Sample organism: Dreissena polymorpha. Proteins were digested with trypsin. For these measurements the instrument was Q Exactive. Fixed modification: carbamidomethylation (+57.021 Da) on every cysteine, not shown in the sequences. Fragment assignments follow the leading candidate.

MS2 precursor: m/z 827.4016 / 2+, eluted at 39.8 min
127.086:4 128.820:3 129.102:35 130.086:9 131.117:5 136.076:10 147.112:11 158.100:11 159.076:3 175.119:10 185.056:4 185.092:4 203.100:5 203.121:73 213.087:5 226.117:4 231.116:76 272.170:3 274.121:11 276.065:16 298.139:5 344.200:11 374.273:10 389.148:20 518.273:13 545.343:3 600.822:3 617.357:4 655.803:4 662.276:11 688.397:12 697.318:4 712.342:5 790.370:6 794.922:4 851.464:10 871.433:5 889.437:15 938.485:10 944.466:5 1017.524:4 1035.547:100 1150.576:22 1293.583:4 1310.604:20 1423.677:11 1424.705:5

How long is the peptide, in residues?
14 residues.

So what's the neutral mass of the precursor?
1652.789 Da, which is the difference m/z − 1.00728 multiplied by 2.

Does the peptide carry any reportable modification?
No.

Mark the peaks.
147.11 = y1 +K, 374.27 = y3 +KV, 617.36 = y5 +QD, 688.40 = y6 +A, 851.46 = y7 +Y, 938.49 = y8 +S, 1035.55 = y9 +P, 518.27 = y9++, 1150.58 = y10 +D, 1310.60 = y11 +C, 655.80 = y11++, 1423.68 = y12 +I, 712.34 = y12++, 231.12 = b2 +MV, 344.20 = b3 +I, 129.10 = y1-H2O, 130.09 = y1-NH3, 1017.52 = y9-H2O, 1293.58 = y11-NH3, 203.12 = a2, 185.09 = int PS, 213.09 = int DP, 274.12 = int IC, 276.07 = int CD, 389.15 = int ICD, 662.28 = int PSYAQD, 136.08 = imm(Y)

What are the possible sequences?
MVICDPSYAQDKVK
Posterior probability: 99%